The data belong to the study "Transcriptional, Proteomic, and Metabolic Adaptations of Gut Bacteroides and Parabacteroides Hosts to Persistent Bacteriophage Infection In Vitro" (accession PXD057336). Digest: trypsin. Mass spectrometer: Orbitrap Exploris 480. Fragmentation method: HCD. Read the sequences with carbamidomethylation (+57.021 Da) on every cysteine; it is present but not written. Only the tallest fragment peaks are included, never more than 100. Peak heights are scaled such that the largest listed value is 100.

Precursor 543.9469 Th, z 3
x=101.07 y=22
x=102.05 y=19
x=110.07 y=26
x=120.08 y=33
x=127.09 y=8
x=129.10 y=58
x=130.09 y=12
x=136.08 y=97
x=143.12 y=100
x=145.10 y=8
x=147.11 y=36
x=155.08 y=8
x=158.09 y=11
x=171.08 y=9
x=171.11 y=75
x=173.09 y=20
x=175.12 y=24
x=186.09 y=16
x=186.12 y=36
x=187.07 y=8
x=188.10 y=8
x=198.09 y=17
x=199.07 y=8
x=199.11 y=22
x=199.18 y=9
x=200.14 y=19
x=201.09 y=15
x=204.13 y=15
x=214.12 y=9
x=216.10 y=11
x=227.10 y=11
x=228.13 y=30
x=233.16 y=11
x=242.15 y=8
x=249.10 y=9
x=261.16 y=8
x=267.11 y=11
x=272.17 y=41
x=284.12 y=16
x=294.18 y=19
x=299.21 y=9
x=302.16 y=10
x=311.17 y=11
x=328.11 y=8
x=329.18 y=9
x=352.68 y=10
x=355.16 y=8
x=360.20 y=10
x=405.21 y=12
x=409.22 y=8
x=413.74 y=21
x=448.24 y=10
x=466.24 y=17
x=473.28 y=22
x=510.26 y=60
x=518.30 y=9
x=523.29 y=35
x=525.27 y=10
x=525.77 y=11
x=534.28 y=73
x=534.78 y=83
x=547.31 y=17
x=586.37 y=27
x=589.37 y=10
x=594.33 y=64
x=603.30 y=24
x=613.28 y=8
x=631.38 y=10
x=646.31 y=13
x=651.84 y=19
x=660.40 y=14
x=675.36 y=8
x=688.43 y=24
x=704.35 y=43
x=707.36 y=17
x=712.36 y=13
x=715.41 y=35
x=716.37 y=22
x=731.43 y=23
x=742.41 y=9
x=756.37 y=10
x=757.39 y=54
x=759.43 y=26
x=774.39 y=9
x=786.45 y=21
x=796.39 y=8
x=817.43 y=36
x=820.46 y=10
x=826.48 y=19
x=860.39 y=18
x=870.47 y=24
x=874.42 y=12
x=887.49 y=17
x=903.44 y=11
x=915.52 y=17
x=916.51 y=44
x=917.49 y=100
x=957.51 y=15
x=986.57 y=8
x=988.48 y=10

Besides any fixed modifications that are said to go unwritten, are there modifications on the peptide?
Yes. Modification entry: deamidation on N4.

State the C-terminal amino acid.
That is arginine (R).

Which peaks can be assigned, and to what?
y1 (175.12), y3 (466.24), y4 (603.30), y4 2+ (302.16), y5 (704.35), y5 2+ (352.68), y6 (817.43), y6 2+ (409.22), y7 (916.51), y10 2+ (594.33), y11 2+ (651.84), y12 2+ (716.37), y13 3+ (510.26), b2 (199.11), y1-NH3 (158.09), y12-H2O 2+ (707.36), y13-NH3 2+ (756.37), a2 (171.11), Q immonium (101.07), E immonium (102.05), H immonium (110.07), Y immonium (136.08)

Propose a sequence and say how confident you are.
TPEN[Deamidated]GTIVITHYQR
How sure: near certain, 98%
Alternatives: n/a